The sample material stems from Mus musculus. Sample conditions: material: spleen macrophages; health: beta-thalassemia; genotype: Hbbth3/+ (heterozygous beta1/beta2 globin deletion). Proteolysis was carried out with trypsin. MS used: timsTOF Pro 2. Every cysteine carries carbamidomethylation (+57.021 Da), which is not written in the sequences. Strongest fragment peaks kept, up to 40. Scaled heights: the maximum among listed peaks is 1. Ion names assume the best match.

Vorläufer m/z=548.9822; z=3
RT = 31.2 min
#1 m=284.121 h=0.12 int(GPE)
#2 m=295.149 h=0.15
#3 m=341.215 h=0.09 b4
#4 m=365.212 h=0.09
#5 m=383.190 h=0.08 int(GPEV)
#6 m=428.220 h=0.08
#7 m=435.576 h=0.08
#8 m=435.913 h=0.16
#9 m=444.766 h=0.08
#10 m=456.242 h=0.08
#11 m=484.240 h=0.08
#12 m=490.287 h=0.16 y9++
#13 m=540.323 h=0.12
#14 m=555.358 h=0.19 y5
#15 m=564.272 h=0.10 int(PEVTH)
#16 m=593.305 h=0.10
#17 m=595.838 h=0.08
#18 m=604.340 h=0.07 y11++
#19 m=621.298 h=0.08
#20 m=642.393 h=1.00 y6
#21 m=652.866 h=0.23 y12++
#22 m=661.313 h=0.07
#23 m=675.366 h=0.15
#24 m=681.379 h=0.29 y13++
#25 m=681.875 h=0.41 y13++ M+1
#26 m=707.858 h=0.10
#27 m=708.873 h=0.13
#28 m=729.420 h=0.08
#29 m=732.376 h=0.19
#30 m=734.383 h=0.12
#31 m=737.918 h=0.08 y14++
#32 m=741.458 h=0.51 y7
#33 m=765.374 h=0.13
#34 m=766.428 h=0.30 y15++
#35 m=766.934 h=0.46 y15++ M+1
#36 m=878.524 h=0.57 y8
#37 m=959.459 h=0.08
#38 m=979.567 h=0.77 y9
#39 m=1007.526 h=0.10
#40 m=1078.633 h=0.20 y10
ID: LGLGPEVTHVSGLLPR - 99%
Modified residues: none
Elemental formula: C74H125N21O21
Precursor error: -6.8 ppm
Share of listed intensity explained: 71%
Organism: Mus musculus
Precursor neutral mass: 1643.925 Da
Order taken from the database: G12-R16